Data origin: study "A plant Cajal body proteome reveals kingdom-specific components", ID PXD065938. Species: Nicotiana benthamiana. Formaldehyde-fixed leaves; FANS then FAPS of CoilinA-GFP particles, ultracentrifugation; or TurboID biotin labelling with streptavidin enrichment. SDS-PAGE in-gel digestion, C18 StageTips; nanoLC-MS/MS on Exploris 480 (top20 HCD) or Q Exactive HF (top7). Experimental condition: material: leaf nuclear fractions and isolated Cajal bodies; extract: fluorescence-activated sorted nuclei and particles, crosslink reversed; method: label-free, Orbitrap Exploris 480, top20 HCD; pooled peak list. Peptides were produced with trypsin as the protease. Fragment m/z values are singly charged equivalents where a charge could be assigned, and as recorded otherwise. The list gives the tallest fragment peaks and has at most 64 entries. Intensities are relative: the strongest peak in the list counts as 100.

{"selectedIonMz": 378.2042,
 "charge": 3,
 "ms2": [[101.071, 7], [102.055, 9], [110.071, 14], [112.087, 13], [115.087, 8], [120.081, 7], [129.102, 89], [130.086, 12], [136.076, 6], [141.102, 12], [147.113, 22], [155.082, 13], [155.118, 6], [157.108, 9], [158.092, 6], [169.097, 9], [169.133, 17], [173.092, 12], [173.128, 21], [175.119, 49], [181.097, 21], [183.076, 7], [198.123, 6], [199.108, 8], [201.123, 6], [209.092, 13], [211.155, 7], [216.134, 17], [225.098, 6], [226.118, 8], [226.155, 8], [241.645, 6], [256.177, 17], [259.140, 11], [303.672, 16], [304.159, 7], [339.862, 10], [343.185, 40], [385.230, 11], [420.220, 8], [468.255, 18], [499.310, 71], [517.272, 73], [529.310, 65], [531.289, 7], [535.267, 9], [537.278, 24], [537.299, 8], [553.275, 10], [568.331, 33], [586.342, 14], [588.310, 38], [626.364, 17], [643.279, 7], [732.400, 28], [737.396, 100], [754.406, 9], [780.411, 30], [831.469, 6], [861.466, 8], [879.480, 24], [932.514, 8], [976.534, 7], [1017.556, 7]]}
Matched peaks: 102.06 a1+; 112.09 imm(R-NH3); 157.11 y1-H2O+; 158.09 y1-NH3+; 173.09 a2+; 175.12 y1+; 183.08 b2-H2O+; 259.14 y5++; 420.22 y4+; 517.27 y5+; 732.40 y7+; 831.47 y8+; 932.51 y9+
Putative IDs: {"EATVSKPSASR": "firm, 99%"}
PTMs: none
Formula: C46H81N15O18
Calculated monoisotopic mass: 1131.5884 Da
Precursor mass error: +2.1 ppm
Bond coverage: 6 of 10
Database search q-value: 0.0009
Neutral mass: 1131.591 Da